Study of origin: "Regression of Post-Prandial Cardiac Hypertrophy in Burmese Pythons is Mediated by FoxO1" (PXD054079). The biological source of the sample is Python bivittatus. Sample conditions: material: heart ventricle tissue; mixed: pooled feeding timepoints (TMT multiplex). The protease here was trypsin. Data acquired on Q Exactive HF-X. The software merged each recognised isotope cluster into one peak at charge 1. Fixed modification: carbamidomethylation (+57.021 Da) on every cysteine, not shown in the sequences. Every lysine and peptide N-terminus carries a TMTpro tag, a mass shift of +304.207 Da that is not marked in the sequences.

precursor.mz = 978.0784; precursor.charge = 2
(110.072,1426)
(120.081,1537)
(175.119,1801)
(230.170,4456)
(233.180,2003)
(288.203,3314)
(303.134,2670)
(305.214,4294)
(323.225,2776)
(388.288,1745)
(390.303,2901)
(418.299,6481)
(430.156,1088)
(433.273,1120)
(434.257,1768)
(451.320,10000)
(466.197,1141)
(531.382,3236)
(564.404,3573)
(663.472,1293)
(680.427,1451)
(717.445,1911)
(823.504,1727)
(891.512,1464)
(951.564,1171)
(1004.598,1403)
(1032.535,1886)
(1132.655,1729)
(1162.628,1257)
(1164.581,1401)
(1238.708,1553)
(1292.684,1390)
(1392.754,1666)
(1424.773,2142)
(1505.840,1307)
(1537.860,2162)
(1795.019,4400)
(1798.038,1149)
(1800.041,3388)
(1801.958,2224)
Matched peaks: 451.320 -> y1+, 418.299 -> b1+, 305.214 -> tag ion, 564.404 -> y2+, 531.382 -> b2+, 390.303 -> a1+, 1537.860 -> y11+, 1424.773 -> y10+, 717.445 -> b4+, 1132.655 -> b8+, 823.504 -> y4+, 1238.708 -> y8+, 891.512 -> b6+, 1004.598 -> b7+, 1292.684 -> b9+, 663.472 -> y3+, 951.564 -> y5+
Sequences that fit:
* IIGESSLQCVLK: 99%
PTMs: only the fixed ones; Calculated monoisotopic mass: 1954.1418 Da; Error: +0.2 ppm; Backbone bonds with an ion: 9 of 11; Protein: Zona pellucida sperm-binding protein 3 receptor-like (LOC112541029, A0A9F5J436); Order taken from the database: G3-E4